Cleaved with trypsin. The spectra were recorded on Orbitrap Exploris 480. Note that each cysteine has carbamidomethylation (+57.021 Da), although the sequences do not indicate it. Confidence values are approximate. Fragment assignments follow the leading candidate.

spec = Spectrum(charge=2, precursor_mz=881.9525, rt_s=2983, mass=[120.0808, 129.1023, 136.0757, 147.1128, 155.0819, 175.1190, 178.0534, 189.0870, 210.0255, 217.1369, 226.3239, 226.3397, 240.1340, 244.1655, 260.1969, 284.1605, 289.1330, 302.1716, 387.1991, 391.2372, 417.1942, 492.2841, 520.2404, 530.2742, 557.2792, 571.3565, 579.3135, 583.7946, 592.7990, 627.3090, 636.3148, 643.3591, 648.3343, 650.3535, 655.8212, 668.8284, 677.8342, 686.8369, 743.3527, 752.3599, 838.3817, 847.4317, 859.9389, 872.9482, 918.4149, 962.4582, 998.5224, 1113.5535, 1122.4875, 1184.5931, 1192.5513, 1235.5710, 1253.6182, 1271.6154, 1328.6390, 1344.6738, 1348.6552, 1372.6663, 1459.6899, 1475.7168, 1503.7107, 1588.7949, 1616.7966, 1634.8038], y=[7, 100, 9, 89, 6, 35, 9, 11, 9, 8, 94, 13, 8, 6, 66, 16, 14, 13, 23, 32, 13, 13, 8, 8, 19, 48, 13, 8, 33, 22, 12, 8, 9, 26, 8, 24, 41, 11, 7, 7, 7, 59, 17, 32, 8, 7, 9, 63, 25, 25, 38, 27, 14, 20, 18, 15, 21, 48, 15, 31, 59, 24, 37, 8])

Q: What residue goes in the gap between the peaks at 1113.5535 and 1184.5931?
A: The separation is 71.0396, consistent with alanine (A) at residue mass 71.0371.

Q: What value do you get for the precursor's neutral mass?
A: 1761.890 Da [(m/z − 1.00728) × 2].

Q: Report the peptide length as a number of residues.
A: The peptide has 17 residues.

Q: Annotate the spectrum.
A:
  147.1128 y1 +K
  260.1969 y2 +L
  391.2372 y3 +M
  492.2841 y4 +T
  579.3135 y5 +S
  650.3535 y6 +A
  1192.5513 y12
  1348.6552 y13 +R
  189.0870 b2 +TS
  302.1716 b3 +I
  571.3565 b5 +LR
  998.5224 b10
  1113.5535 b11 +D
  557.2792 b11 2+
  1184.5931 b12 +A
  592.7990 b12 2+
  1271.6154 b13 +S
  636.3148 b13 2+
  1372.6663 b14 +T
  686.8369 b14 2+
  1503.7107 b15 +M
  752.3599 b15 2+
  1616.7966 b16 +L
  129.1023 y1-H2O
  284.1605 b3-H2O
  583.7946 b12-H2O 2+
  1253.6182 b13-H2O
  627.3090 b13-H2O 2+
  677.8342 b14-H2O 2+
  743.3527 b15-H2O 2+
  1344.6738 a14
  1475.7168 a15
  1588.7949 a16
  872.9482 precursor-H2O 2+
  155.0819 internal PG

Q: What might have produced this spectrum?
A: TSILRPGGSEDASTMLK (prob. 99%)
Likely co-fragmented peptide: CKQLICDPSYIPDR [z=2] - y1 175.1190, b2 289.1330, y3 387.1991, b3 417.1942, b4 530.2742, b5 643.3591, y7 847.4317, b7 918.4149, y8 962.4582, y9 1122.4875, y10 1235.5710